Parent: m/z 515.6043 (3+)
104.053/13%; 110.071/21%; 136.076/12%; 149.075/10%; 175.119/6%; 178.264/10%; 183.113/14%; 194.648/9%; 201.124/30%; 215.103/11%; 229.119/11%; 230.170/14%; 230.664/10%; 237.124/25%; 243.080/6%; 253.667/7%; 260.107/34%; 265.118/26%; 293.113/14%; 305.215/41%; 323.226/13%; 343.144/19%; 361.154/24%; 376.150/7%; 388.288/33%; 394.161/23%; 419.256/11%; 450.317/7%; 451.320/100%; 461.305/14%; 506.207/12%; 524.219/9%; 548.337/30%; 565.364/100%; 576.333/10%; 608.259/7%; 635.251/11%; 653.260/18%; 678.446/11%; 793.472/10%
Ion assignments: M immonium = 104.053; Y immonium = 136.076; int EV-CO = 201.124; int VD = 215.103; int EV = 229.119; int TY-CO = 237.124; b(2)-NH3 = 243.080; b(2) = 260.107; int TY = 265.118; int YE = 293.113; tag ion = 305.215; b(3)-H2O = 343.144; b(3) = 361.154; int TYE-H2O = 376.150; int TYE = 394.161; y(1) = 451.320; b(4)-H2O = 506.207; b(4) = 524.219; y(2)-NH3 = 548.337; y(2) = 565.364; b(5)-H2O = 635.251; b(5) = 653.260; y(3) = 678.446; y(4) = 793.472
Peptide: MQTYEVDLNK(tmtpro)
Confidence: 99%
Next best: none close
Modified residues: a TMTpro tag on K10
Molecular formula: C61[13C]7H110N14[15N]2O22S
Calculated monoisotopic mass: 1543.7877 Da
Share of listed intensity explained: 75%
Cleavages seen: 8 of 9
Observed mass: 1543.791 Da
Residues the ladder does not order: M1-Q2

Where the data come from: Organism(s): Mus musculus. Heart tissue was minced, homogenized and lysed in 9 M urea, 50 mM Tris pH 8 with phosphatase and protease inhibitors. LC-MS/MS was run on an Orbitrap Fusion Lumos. Conditions of this sample: material: heart. Protease: trypsin. Spectra from Orbitrap Fusion Lumos, fragmentation method HCD.